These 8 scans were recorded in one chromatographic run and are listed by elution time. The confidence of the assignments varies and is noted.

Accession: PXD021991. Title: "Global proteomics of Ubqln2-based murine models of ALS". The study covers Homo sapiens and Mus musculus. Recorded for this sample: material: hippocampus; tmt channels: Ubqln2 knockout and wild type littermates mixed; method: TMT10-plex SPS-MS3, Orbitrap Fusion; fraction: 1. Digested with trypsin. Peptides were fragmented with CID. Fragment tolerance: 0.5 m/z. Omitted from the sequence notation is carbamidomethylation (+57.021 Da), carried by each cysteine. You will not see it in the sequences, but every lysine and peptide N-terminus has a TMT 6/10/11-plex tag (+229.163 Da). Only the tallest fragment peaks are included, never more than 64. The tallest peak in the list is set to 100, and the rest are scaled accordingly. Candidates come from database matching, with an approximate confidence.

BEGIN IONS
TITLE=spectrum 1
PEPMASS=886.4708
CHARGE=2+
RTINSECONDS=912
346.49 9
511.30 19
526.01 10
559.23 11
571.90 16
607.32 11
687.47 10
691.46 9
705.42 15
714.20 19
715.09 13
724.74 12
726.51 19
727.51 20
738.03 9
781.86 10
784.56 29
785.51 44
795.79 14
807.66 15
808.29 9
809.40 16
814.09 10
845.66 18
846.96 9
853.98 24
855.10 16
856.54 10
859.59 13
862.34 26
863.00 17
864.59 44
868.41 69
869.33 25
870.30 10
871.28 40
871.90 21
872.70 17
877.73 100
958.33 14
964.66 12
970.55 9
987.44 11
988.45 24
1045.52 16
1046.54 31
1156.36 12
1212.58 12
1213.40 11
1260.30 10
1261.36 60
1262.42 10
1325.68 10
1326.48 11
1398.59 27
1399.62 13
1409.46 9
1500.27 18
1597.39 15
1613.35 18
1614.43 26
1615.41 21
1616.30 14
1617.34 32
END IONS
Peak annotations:
a_2+: 346.49
b_3+: 511.30
y_5+: 559.23
y_7+: 687.47
b_5+: 726.51
y_8+: 784.56
a_6+: 785.51
y_9+: 871.28
b_8-NH3+: 970.55
b_8+: 987.44
y_11+: 1045.52
b_11+: 1212.58
b_11+ 13C: 1213.40
b_12+: 1325.68
Suggested sequence: GSHSQSSSPGALTLGR as its M+1 isotope
Est. probability: 95%
Mods: only the fixed ones | Molecular formula: C70[13C]4H124N23[15N]O26

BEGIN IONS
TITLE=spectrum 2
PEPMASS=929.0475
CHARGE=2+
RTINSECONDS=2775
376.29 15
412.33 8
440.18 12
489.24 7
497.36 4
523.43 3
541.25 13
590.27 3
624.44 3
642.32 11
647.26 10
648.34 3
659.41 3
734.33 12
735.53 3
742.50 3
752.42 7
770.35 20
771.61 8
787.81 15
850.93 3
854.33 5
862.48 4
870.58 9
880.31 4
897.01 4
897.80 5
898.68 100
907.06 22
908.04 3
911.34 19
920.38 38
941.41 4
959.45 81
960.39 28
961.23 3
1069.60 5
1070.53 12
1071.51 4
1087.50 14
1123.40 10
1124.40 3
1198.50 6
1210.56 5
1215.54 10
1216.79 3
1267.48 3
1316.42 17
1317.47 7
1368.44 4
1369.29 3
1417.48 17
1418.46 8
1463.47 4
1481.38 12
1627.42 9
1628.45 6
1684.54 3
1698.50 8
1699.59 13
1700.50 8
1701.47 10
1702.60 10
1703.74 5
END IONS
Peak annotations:
y_1+: 376.29
a_2+: 412.33
b_2+: 440.18
y_2+: 489.24
b_3+: 541.25
y_3+: 590.27
b_4+: 642.32
y_4+: 647.26
y_4+ 13C: 648.34
y_5+: 734.33
y_5+ 13C: 735.53
b_5-H2O+: 752.42
b_5+: 770.35
y_6+: 862.48
b_6-H2O+: 880.31
parent-H2O++: 920.38
y_7-H2O+: 941.41
y_7+: 959.45
y_7+ 13C: 960.39
y_8-H2O+: 1069.60
y_8-NH3+: 1070.53
y_8-NH3+ 13C: 1071.51
y_8+: 1087.50
b_8+: 1123.40
b_8+ 13C: 1124.40
y_9-NH3+: 1198.50
b_9+: 1210.56
y_9+: 1215.54
b_10+: 1267.48
y_10+: 1316.42
y_10+ 13C: 1317.47
y_11+: 1417.48
y_11+ 13C: 1418.46
Suggested sequence: PLTTQQPQSGTLK
Est. probability: 99%
Mods: only the fixed ones | Molecular formula: C76[13C]8H143N19[15N]2O25 | Mass error: +1.7 ppm

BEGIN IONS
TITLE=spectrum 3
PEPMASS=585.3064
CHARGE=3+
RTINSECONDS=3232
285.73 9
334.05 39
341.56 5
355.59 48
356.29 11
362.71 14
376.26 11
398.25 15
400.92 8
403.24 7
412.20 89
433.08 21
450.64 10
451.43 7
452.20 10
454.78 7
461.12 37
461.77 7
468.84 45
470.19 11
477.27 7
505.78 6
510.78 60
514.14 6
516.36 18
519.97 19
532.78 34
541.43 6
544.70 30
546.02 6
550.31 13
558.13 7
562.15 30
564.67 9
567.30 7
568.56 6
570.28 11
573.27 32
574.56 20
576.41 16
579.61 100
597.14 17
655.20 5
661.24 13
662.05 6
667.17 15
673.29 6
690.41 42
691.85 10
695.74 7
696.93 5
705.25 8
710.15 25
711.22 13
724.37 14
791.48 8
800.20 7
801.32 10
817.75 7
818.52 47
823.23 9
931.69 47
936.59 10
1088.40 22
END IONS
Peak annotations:
b_4++: 355.59
b_5++: 412.20
y_4+: 433.08
b_6++: 468.84
b_7++: 532.78
y_5+: 562.15
b_3+: 573.27
parent-H2O+++: 579.61
b_8++: 597.14
b_9++: 661.24
y_6-NH3+: 673.29
y_6+: 690.41
b_4+: 710.15
b_4+ 13C: 711.22
b_11-H2O++: 724.37
y_7-NH3+: 801.32
y_7+: 818.52
b_5+: 823.23
b_6+: 936.59
Suggested sequence: DLN[Deamidated]HLLQQESGNR
Est. probability: 95%
Mods: deamidation on N3 | Molecular formula: C70[13C]4H121N22[15N]O26 | Mass error: +0.9 ppm

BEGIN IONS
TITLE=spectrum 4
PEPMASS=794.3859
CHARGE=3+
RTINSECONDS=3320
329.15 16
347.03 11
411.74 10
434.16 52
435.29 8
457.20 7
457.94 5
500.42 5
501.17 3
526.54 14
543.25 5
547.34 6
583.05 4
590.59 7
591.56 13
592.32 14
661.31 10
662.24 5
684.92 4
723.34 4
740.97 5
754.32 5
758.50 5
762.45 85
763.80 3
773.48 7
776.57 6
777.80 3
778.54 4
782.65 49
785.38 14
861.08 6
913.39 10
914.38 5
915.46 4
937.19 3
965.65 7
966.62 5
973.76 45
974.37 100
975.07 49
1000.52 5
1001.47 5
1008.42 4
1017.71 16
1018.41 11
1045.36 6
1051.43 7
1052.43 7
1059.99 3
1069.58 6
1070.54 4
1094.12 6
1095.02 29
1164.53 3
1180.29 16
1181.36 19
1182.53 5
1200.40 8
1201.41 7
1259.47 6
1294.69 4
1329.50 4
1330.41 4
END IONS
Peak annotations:
b_1+: 329.15
y_3+: 347.03
y_4+: 434.16
y_4+ 13C: 435.29
y_9++: 526.54
y_5+: 547.34
y_10++: 590.59
y_6+: 661.31
y_6+ 13C: 662.24
b_6+: 913.39
b_6+ 13C: 914.38
b_15++: 974.37
b_7+: 1000.52
b_16-H2O++: 1008.42
b_16++ or y_18-H2O++: 1017.71
y_9+: 1051.43
b_9+: 1200.40
b_9+ 13C: 1201.41
b_10+: 1329.50
b_10+ 13C: 1330.41
Suggested sequence: VPNNCVSSIENM[Oxidation]ENISTAR as its M+1 isotope
Est. probability: 45%
Alternatives: VPNNCVSSIEN[Deamidated]M[Oxidation]ENISTAR (45%); VPNNCVSSIENM[Oxidation]EN[Deamidated]ISTAR (5%)
Deamidation and a 13C precursor both add about 1 Da.

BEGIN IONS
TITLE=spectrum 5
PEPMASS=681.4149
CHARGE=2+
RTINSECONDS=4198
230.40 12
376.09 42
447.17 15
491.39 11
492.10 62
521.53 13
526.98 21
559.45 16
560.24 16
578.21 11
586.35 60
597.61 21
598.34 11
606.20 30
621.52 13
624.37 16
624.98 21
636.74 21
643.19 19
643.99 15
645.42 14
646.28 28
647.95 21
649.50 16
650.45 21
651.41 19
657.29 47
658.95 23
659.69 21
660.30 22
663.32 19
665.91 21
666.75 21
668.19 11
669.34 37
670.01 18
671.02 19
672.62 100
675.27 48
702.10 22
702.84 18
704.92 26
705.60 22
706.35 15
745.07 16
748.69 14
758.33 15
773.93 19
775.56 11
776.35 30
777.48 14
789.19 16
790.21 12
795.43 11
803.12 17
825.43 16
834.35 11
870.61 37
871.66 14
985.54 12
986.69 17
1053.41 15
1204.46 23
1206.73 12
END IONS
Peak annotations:
y_1+: 376.09
b_2+: 492.10
a_3+: 578.21
y_3+: 586.35
b_3+: 606.20
y_4+: 657.29
parent-H2O++: 672.62
b_5-H2O+: 758.33
b_5+: 776.35
b_5+ 13C: 777.48
y_6+: 870.61
y_6+ 13C: 871.66
y_7+: 985.54
Suggested sequence: FN[Deamidated]NVAPLK
Est. probability: 85%
Alternatives: FNN[Deamidated]VAPLK (15%)
The site of the modification is ambiguous.
Mods: deamidation on N2 | Molecular formula: C58[13C]8H106N12[15N]2O16 | Mass error: +2.4 ppm

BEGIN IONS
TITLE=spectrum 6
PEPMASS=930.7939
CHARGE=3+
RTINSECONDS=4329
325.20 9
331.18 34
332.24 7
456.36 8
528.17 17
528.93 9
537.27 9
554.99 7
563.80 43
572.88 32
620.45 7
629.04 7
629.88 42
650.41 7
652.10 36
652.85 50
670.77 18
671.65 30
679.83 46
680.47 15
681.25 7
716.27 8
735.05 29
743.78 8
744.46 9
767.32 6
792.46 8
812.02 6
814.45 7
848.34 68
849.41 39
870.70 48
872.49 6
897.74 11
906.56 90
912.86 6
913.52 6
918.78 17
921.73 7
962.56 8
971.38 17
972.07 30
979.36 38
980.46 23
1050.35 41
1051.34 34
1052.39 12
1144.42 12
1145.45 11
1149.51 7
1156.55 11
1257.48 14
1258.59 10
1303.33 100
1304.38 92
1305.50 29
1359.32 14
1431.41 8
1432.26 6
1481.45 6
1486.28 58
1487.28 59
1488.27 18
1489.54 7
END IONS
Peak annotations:
b_1+: 331.18
b_8++: 537.27
b_9++: 572.88
y_13++: 652.10
b_11++: 679.83
y_14++: 716.27
b_12-H2O++: 735.05
b_12++: 743.78
y_15++: 767.32
b_13++: 792.46
b_14-H2O++: 812.02
y_16-H2O++: 814.45
y_8+: 848.34
y_8+ 13C: 849.41
b_15++: 870.70
b_6+: 872.49
b_17-H2O++: 962.56
b_17++: 971.38
y_9+: 979.36
y_9+ 13C: 980.46
y_10+: 1050.35
y_10+ 13C: 1051.34
b_9+: 1144.42
y_11+: 1149.51
b_10+: 1257.48
b_10+ 13C: 1258.59
Suggested sequence: TPPPSYNSALTQPGVAMPTSGDSER as its M+1 isotope
Est. probability: 85%
Mods: only the fixed ones | Molecular formula: C116[13C]4H190N31[15N]O42S

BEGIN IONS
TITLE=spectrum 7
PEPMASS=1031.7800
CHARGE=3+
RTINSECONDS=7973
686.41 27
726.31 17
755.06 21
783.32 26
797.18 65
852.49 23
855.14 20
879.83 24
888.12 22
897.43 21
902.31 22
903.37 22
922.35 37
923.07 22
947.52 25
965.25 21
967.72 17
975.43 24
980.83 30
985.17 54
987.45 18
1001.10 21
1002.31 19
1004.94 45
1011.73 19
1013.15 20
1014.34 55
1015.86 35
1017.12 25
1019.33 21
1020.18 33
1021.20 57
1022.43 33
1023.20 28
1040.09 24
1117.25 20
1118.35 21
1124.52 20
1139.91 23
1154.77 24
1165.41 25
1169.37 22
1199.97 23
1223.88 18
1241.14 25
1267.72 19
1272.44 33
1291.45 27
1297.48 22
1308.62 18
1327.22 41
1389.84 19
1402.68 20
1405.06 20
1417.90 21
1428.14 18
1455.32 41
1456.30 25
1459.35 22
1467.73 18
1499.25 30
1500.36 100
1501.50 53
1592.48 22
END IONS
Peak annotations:
y_6+: 755.06
b_11++: 797.18
y_7+: 902.31
b_10+: 1455.32
b_10+ 13C: 1456.30
b_22++: 1459.35
b_11+: 1592.48
Suggested sequence: MVCCSAWSEDHPICNLFTCGFDR as its M+2 isotope
Est. probability: 35%
Alternatives: MVCCSAWSEDHPICN[Deamidated]LFTCGFDR as its M+1 isotope (10%)
Deamidation and a 13C precursor both add about 1 Da.

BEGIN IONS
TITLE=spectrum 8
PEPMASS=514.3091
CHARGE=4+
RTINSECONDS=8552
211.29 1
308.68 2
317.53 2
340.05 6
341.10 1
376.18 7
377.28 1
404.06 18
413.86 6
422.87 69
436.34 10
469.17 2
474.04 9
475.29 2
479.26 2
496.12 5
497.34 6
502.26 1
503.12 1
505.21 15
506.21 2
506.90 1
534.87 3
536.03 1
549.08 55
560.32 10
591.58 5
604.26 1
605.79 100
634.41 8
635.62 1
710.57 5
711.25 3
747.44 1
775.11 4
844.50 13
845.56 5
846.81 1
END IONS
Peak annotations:
y_1+: 376.18
y_1+ 13C: 377.28
y_5++: 422.87
y_6++: 479.26
y_2+: 505.21
y_2+ 13C: 506.21
b_7++: 549.08
b_8++: 605.79
y_3+: 634.41
b_10++: 710.57
b_11++: 775.11
y_5+: 844.50
y_5+ 13C: 845.56
Suggested sequence: HLIIENFIPLEEK as its M+1 isotope
Est. probability: 99%
Mods: only the fixed ones | Molecular formula: C91[13C]8H159N19[15N]2O25